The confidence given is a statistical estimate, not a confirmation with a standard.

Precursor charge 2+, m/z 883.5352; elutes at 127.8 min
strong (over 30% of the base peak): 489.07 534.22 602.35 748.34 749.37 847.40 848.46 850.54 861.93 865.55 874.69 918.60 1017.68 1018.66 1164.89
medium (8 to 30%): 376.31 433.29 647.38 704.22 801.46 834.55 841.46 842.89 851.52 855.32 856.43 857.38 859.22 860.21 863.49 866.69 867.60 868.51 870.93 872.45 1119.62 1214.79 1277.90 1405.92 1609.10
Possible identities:
1. [TMT6plex]-MQIFVK[Acetyl]TLTGK[TMT6plex] | very high
Molecular formula: C76[13C]8H142N16[15N]2O20S | Matched intensity: 49% | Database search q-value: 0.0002 | Measured neutral mass: 1765.056 Da | Stretches of unproven order: none
Annotated peaks: 376.31: y1; 433.29: y2; 489.07: b2; 534.22: y3; 602.35: b3; 647.38: y4; 748.34: y5; 848.46: b5; 874.69: p-H2O++; 918.60: y6; 1017.68: y7; 1018.66: b6; 1119.62: b7; 1164.89: y8; 1214.79: b8-H2O; 1277.90: y9; 1405.92: y10

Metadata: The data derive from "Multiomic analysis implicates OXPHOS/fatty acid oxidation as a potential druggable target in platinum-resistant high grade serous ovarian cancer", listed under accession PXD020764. The sample material stems from Homo sapiens. Proteolysis: trypsin. MS2 spectra: CID, acquired on Orbitrap Fusion. Expect fragment mass errors of up to 0.5 m/z.